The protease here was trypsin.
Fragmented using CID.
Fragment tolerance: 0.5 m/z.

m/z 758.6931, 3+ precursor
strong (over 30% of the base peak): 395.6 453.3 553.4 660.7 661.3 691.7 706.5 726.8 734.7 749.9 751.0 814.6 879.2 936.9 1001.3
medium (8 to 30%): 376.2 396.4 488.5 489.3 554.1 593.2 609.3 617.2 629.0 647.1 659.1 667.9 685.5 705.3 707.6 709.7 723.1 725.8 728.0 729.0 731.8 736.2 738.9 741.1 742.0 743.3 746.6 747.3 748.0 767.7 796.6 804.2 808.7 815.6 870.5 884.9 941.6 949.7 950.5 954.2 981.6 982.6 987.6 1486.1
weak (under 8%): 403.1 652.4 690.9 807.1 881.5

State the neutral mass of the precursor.
Multiplying (m/z − 1.00728) by 3 gives a neutral mass of 2273.057 Da.

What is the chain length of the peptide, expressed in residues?
Number of residues: 16.

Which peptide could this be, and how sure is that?
SDAEDEC(cam)FSQEADGK(tmt)K(tmt) - firm, 99%

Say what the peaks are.
376.2 -> y1+ | 453.3 -> y4++ | 553.4 -> y6++ | 661.3 -> y8++ | 734.7 -> y9++ | 814.6 -> y10++ | 879.2 -> y11++ | 936.9 -> y12++ | 1001.3 -> y13++ | 667.9 -> y13+++ | 691.7 -> y14+++ | 403.1 -> b4+ | 647.1 -> b6+ | 807.1 -> b7+ | 954.2 -> b8+ | 685.5 -> b12++

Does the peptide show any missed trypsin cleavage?
1 skipped, after K15.

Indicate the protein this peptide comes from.
Phosphatidylinositol 4-kinase alpha (Pi4ka, E9Q3L2, Mus musculus), residues 1829 to 1844.